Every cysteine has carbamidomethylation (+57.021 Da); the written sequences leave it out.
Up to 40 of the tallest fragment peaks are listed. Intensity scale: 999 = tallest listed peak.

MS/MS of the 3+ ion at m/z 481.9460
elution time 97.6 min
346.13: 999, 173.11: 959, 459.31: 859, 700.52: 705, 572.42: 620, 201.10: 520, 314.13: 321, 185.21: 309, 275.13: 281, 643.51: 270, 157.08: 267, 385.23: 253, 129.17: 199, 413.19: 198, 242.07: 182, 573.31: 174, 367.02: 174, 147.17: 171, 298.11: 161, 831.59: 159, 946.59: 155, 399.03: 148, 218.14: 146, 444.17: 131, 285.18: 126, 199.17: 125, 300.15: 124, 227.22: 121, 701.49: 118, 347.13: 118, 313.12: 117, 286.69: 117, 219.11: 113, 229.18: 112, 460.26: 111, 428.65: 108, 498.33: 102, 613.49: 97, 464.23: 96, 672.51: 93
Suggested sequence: SLLALDMGALIAGAK
Estimated probability: 0.99
Molecular formula: C64H114N16O19S | Protein match: Chaperone protein ClpB (clpB, B7L2I0)
Ion assignments:
- 346.13: y4
- 173.11: a2
- 459.31: y5
- 700.52: y8
- 572.42: y6
- 201.10: b2
- 314.13: b3
- 275.13: y3
- 643.51: y7
- 385.23: b4
- 129.17: y1-H2O
- 573.31: y6 isotope
- 147.17: y1
- 831.59: y9
- 946.59: y10
- 218.14: y2
- 701.49: y8 isotope
- 286.69: y6²⁺
- 460.26: y5 isotope
- 498.33: b5
- 613.49: b6 or y13-H2O²⁺

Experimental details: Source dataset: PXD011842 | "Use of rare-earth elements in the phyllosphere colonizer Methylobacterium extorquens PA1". The sample is from Methylorubrum extorquens PA1. Recorded for this sample: strain: PA1; material: bacterial cells. Protease for the digest: trypsin. Instrument: Orbitrap Fusion; fragmentation: HCD. Fragment masses are of low resolution, good to about 0.5 m/z.